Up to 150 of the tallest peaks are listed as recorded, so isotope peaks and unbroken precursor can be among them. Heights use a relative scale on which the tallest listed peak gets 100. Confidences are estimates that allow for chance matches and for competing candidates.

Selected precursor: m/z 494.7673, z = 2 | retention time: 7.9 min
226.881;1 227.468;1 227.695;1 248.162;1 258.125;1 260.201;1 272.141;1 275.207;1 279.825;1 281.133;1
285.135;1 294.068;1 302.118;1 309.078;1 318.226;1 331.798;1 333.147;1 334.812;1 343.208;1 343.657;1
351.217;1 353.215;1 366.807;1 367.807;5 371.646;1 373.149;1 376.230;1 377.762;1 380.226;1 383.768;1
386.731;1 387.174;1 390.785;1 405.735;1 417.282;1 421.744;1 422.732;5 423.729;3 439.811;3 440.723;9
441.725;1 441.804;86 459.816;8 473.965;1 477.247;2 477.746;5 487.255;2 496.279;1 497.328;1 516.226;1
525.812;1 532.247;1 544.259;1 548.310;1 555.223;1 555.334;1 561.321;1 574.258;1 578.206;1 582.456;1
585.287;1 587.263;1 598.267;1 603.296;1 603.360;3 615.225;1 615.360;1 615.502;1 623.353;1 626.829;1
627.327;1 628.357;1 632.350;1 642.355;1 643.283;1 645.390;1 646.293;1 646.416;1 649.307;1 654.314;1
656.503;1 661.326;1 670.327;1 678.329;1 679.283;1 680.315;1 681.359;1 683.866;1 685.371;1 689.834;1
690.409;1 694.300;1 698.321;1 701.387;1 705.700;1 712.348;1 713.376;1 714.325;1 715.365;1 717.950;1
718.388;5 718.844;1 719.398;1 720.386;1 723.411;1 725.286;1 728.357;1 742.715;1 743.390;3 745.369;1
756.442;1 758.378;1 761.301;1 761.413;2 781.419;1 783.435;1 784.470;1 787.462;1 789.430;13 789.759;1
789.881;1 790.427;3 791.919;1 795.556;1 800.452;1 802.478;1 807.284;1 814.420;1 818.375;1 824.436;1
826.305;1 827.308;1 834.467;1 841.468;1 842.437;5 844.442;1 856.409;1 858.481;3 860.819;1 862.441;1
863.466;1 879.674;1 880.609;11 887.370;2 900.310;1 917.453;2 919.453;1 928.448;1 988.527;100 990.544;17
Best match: AQADWAAKK [fairly confident, 90%]
Elemental formula: C44H69N13O13 | Precursor mass error: +6.3 ppm | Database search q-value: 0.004 | From protein: Myosin-9 (MYH9, P35579) | Protein positions: 22-30 | Species: Homo sapiens | Precursor neutral mass: 987.520 Da | Order not shown by the fragments: A1-Q2
Marked peaks:
y2	275.207
y4	417.282
b5-NH3	555.223
y5	603.360
b6	643.283
b7	714.325
y6	718.388
y6 isotope	719.398
y7	789.430
y7 isotope	790.427
a8	814.420
b8	842.437
parent	988.527

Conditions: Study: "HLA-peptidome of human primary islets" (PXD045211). Species sampled: Homo sapiens. The study asks how interferon-alpha changes the HLA class I peptide repertoire presented by pancreatic beta cells, relevant to type 1 diabetes. This dataset holds the validation arm: HLA-I-bound peptides eluted from untreated primary human islet preparations from two non-diabetic donors, each injected twice. The sample: material: pancreatic islets; clinical group: non-diabetic donor; treatment: none (untreated); extract: HLA class I-bound peptides (W6/32 immunoprecipitation). Digestion protocol: none (no protease). Spectra were acquired on timsTOF SCP.